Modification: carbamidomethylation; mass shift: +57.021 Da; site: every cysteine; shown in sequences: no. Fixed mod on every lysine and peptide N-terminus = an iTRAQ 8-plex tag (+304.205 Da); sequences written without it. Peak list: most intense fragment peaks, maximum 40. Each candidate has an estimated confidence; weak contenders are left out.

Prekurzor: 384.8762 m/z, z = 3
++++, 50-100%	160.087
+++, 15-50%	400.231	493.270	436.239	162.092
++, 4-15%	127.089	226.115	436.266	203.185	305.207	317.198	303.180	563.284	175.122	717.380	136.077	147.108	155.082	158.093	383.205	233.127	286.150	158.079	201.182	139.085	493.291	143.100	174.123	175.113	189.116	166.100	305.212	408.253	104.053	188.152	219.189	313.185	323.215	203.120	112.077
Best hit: MGPYPQR
Est. probability: 99%
Runners-up: n/a
Modified residues: only the fixed ones
Calculated monoisotopic mass: 1151.6064 Da
Explained intensity: 33%
Organism: Mus musculus
Neutral mass: 1151.607 Da
Residues the ladder does not order: none
Fragment ions: immonium M = 104.053 | immonium Y = 136.077 | y1-NH3 = 158.093 | y1 = 175.122 | y2-NH3 = 286.150 | y2 = 303.180 | intact tag = 305.212 | y3-NH3 = 383.205 | y3 = 400.231 | a1 = 408.253 | b2 = 493.270 | y4 = 563.284 | y6 = 717.380

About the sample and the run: The biological source of the sample is Mus musculus. The sample: material: cultured fibroblast cells; time: 24 h treatment; medium: DMEM with 10% fetal bovine serum; mixed in run: normal NIH-3T3 and Ras-transformed NIH-3T3 cells treated with vehicle (DMSO), geldanamycin, PU-H71 or pochoxime A. Protein cleavage by trypsin. Acquisition instrument: TripleTOF 5600.